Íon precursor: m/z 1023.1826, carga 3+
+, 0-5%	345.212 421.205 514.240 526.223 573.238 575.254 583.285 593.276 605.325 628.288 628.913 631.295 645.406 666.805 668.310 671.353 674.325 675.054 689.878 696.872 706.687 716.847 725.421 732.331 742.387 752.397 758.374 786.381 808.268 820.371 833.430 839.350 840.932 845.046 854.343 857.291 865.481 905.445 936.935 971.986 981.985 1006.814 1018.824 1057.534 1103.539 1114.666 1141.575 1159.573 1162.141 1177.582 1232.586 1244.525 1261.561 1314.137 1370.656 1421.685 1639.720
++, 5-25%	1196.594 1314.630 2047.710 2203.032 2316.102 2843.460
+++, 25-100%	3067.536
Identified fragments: 3067.54 (precursor), 2316.10 (y21), 2203.03 (y20), 752.40 (b6), 865.48 (b7), 514.24 (y9-NH3^2), 758.37 (y14^2), 1177.58 (b10-H2O), 605.33 (b5), 971.99 (y18-NH3^2)
Best candidate: LLSQYFLDQSLPFTALDADQSHSTLTR
Chance of being right: 60%
Alternative assignments: none

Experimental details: The sample was digested using trypsin. Mass spectrometer: timsTOF Pro.